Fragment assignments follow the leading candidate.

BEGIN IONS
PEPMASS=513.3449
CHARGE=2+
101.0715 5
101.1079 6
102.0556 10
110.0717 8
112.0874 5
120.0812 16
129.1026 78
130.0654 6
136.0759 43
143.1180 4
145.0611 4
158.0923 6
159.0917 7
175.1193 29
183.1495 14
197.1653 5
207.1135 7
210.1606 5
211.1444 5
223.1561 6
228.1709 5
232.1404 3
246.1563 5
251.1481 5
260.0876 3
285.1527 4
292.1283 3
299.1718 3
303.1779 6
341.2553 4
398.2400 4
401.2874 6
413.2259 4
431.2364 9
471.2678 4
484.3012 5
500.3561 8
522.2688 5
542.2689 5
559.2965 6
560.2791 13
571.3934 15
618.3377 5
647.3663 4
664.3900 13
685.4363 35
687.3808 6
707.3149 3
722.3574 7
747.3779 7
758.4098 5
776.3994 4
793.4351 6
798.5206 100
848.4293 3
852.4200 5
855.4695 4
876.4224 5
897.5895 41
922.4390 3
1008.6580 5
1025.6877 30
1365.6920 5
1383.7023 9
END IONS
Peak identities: 175.1193: y1; 401.2874: y3; 500.3561: y4; 571.3934: y5; 685.4363: y6; 798.5206: y7; 897.5895: y8; 228.1709: b2; 341.2553: b3; 158.0923: y1-NH3; 210.1606: b2-H2O; 211.1444: b2-NH3; 101.1079: a1; 1025.6877: prec; 299.1718: int. LNA; 398.2400: int. VLNA; 112.0874: Imm-R-NH3
Putative peptide: KVLNAVIIR
Confidence: confident, 99%
Alternative assignments: n/a
Formula: C47H88N14O11
Calculated mass: 1024.6757 Da
Share of listed intensity explained: 44%
Cleavages seen: 7 of 8
Taxon: Trypanosoma brucei

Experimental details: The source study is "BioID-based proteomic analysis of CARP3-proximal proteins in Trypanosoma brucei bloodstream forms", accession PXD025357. Source organism: Trypanosoma brucei. Digest: trypsin. Instrument of acquisition: Q Exactive. These are deconvoluted peaks, so an ion of higher charge, the precursor included, can appear at its 1+ m/z.